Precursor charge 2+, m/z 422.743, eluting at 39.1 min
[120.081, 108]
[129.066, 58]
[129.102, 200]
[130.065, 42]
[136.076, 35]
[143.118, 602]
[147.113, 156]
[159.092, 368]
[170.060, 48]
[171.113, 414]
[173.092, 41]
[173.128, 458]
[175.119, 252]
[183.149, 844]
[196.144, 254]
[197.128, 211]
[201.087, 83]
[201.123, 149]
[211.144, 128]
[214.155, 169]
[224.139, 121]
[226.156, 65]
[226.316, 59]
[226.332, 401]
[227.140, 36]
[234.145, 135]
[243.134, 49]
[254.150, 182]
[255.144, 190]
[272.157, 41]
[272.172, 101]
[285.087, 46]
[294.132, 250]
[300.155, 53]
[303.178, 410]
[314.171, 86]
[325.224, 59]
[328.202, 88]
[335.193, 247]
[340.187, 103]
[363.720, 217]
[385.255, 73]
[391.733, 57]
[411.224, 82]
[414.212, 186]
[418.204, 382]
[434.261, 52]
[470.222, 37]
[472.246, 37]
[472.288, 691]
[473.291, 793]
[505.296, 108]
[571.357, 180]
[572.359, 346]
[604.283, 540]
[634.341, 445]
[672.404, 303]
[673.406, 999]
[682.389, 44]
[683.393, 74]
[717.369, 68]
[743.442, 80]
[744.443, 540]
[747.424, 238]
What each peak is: 129.102 (y1-H2O); 147.113 (y1); 183.149 (a2); 211.144 (b2); 234.145 (y2); 335.193 (y3); 340.187 (b3); 505.296 (y5); 634.341 (y6)
Sequence: IPEGLTSK (prob. 95%)
Modifications: none
Formula: C37H65N9O13
Monoisotopic mass: 843.4702 Da
Share of listed intensity explained: 17%
Bond coverage: 5 of 7
Stretches of unproven order: I1-P2, G4-L5
Further peaks fit a co-eluting peptide: QLWDGAR, 2+, precursor 423.22. Ions: 175.119 (y1); 303.178 (y3); 418.204 (y4); 604.283 (y5); 717.369 (y6)

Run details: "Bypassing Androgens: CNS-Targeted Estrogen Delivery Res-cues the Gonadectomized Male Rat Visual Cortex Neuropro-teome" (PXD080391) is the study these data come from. Organism(s): Rattus norvegicus. Conditions of this sample: strain: Brown Norway; material: visual cortex. The digest was prepared with trypsin. Spectra were acquired on Orbitrap Exploris 480.